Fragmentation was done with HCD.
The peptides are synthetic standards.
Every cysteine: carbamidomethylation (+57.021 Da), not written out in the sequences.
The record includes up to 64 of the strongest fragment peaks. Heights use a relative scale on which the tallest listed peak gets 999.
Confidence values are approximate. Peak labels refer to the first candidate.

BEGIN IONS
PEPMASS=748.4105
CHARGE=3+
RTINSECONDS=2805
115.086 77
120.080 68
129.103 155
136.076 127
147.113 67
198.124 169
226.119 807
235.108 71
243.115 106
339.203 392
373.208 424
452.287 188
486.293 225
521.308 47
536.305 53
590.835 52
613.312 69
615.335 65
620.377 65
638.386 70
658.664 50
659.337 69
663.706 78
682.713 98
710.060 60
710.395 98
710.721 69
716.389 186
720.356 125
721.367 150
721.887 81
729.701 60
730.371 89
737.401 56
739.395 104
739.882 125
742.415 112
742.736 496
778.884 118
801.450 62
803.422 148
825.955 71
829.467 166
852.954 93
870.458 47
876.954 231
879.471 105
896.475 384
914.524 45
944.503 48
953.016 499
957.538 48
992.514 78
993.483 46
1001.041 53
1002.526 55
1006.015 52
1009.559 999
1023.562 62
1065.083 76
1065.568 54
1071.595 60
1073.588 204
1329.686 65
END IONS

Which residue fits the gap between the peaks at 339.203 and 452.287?
The residue matching the gap of 113.084 is leucine or isoleucine (L/I), residue mass 113.084.

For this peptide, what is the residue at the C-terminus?
K, lysine.

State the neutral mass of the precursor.
Applying (m/z − 1.00728) × 3 yields 2242.210 Da.

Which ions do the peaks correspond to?
| m/z | ion |
|---|---|
| 147.113 | y(1) |
| 373.208 | y(3) |
| 486.293 | y(4) |
| 615.335 | y(5) |
| 716.389 | y(6) |
| 829.467 | y(7) |
| 1071.595 | y(9) |
| 536.305 | y(9)++ |
| 1329.686 | y(11) |
| 721.887 | y(12)++ |
| 803.422 | y(13)++ |
| 852.954 | y(14)++ |
| 896.475 | y(15)++ |
| 953.016 | y(16)++ |
| 1009.559 | y(17)++ |
| 1073.588 | y(18)++ |
| 226.119 | b(2) |
| 339.203 | b(3) |
| 452.287 | b(4) |
| 638.386 | b(6) |
| 801.450 | b(7) |
| 879.471 | b(15)++ |
| 129.103 | y(1)-H2O |
| 944.503 | y(16)-NH3++ |
| 1001.041 | y(17)-NH3++ |
| 1065.083 | y(18)-NH3++ |
| 521.308 | b(5)-H2O |
| 620.377 | b(6)-H2O |
| 870.458 | b(15)-H2O++ |
| 198.124 | a(2) |
| 742.415 | precursor-H2O+++ |
| 742.736 | precursor-NH3+++ |
| 136.076 | immonium Y |

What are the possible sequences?
PQLLSVYLEENKLTELPEK (99%)

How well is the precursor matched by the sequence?
That is an error of 0.0 ppm, since the calculated m/z is 748.4105.

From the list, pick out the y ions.
y1, y3, y4, y5, y6, y7, y9, y11, y12, y13, y14, y15, y16, y17 and y18.

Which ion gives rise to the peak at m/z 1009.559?
The peak at m/z 1009.559 is y(17)++: the last 17 residues (LLSVYLEENKLTELPEK), charge 2+.